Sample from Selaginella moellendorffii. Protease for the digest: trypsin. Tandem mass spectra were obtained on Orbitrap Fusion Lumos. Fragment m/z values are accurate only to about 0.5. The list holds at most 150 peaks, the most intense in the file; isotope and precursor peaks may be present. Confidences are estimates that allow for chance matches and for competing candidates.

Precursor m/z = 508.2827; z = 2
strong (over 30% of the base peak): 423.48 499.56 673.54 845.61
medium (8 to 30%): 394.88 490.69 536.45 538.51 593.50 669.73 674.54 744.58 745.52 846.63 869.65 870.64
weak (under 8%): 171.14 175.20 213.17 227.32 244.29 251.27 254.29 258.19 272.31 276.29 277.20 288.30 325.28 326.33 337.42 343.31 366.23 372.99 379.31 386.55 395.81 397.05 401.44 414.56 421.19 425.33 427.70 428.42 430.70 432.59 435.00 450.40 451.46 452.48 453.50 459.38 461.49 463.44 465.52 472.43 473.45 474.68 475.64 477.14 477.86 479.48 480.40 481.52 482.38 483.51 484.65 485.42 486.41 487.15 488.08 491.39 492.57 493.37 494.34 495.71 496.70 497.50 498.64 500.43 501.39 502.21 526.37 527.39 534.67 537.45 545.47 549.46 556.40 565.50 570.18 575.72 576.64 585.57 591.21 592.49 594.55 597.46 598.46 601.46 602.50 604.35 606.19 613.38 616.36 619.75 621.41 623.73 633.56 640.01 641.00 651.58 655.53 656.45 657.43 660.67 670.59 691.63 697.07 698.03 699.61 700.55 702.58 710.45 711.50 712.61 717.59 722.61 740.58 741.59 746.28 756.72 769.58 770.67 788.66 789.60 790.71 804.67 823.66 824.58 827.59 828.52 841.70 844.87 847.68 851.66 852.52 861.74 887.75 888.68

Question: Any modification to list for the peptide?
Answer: No, there is none to report.

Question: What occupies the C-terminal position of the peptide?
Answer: Lysine, symbol K.

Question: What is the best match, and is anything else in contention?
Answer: GITAHLFEK [0.99]

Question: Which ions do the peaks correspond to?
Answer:
- b3-H2O, 254.29
- b3, 272.31
- b4-H2O, 325.28
- y3 or y7 2+, 423.48
- prec-H2O 2+, 499.56
- y4, 536.45
- y4 isotope, 537.45
- b6, 593.50
- b6 isotope, 594.55
- y5-H2O, 655.53
- y5-H2O isotope, 656.45
- y5, 673.54
- y5 isotope, 674.54
- b7, 740.58
- b7 isotope, 741.59
- y6, 744.58
- y6 isotope, 745.52
- y7, 845.61
- y7 isotope, 846.63
- b8, 869.65
- b8 isotope, 870.64

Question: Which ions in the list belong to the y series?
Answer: y4, y5, y6 and y7.